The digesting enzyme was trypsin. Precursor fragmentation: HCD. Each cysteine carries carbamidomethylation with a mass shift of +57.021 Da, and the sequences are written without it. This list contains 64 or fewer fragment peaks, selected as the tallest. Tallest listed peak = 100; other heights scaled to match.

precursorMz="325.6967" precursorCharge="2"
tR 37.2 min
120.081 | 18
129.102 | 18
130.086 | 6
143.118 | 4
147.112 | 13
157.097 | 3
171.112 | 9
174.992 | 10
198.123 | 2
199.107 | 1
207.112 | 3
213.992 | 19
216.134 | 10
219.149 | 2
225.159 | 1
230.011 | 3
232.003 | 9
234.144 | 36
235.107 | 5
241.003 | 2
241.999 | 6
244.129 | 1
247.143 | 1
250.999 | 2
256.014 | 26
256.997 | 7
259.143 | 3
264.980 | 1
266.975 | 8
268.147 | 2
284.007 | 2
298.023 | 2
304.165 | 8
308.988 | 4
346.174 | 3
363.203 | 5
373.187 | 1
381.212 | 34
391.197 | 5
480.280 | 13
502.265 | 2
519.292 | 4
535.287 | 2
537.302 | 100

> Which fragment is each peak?
- 147.112: y1
- 234.144: y2
- 381.212: y3
- 480.280: y4
- 537.302: y5
- 171.112: b2
- 129.102: y1-H2O
- 130.086: y1-NH3
- 216.134: y2-H2O
- 363.203: y3-H2O
- 519.292: y5-H2O
- 143.118: a2
- 157.097: internal GV
- 207.112: internal FS-CO
- 219.149: internal VF-CO
- 235.107: internal FS
- 247.143: internal VF
- 304.165: internal GVF
- 391.197: internal GVFS
- 120.081: immonium F

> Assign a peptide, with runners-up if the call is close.
IGVFSK
Estimated confidence: high

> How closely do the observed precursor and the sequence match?
With a calculated m/z of 325.6972, the error comes to -1.6 ppm.

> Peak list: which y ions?
y1, y2, y3, y4 and y5.

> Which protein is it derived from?
FACT complex subunit SPT16 (SUPT16H, Q9Y5B9), residues 134 to 139; number of other genes with the same peptide: 2.